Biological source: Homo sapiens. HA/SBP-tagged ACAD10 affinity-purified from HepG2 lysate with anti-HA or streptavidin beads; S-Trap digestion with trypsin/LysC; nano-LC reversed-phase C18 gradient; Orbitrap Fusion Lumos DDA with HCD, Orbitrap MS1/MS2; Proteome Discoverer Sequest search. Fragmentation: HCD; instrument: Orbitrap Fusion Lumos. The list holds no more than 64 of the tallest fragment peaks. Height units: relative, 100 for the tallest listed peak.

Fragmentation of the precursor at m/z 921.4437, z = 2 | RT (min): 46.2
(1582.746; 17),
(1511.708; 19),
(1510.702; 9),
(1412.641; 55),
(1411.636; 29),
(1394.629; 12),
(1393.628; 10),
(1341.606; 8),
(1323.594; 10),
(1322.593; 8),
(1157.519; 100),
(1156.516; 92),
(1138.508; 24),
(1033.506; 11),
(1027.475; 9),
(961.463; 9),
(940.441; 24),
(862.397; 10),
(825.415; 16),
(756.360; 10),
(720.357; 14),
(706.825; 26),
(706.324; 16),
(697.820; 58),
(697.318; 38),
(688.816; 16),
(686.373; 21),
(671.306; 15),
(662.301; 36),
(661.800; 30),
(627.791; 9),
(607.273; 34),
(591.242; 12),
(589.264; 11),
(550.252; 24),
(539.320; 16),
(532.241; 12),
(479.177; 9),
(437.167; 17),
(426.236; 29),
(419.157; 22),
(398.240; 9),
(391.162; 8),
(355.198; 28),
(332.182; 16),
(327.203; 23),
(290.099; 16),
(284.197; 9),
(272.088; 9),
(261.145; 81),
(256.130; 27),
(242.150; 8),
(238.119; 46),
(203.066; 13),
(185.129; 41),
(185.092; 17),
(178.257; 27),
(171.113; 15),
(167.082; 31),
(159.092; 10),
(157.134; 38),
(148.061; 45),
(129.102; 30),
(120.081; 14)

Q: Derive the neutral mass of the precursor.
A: In daltons, 1840.873, from (m/z − 1.00728) × 2.

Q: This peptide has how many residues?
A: Number of residues: 17.

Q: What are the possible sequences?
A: SDSFLKFDSEPSAVALE
Confidence in the match: 0.99

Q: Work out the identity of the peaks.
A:
1157.52	b10 13C
1156.52	b10
261.15	y2
697.82	b13-H2O^2 13C
238.12	int PSA-H2O
148.06	y1
185.13	int AL
697.32	b13-H2O^2
157.13	int AL-CO
662.30	b12-H2O^2 13C
167.08	int PS-H2O
661.80	b12-H2O^2
426.24	int PSAVA
1411.64	b13
355.20	int PSAV
256.13	int PSA
706.83	b13^2 13C
550.25	b5
1138.51	b10-H2O
940.44	b8
419.16	b4-H2O
686.37	y7
185.09	int PS
437.17	b4
825.42	b7
706.32	b13^2
290.10	b3
332.18	y3
539.32	int PSAVAL
171.11	int AV
120.08	imm F
203.07	b2
532.24	b5-H2O
1394.63	b13-H2O 13C
1323.59	b12-H2O 13C
1393.63	b13-H2O
272.09	b3-H2O
1027.48	b9
1510.70	b14
479.18	int FDSE
284.20	int VAL
1322.59	b12-H2O
242.15	int AVA

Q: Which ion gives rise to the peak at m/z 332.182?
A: m/z 332.182 is due to y3, that is, the last 3 residues (ALE), charge 1+.

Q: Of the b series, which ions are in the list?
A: b2, b3, b4, b5, b7, b8, b9, b10, b13 and b14.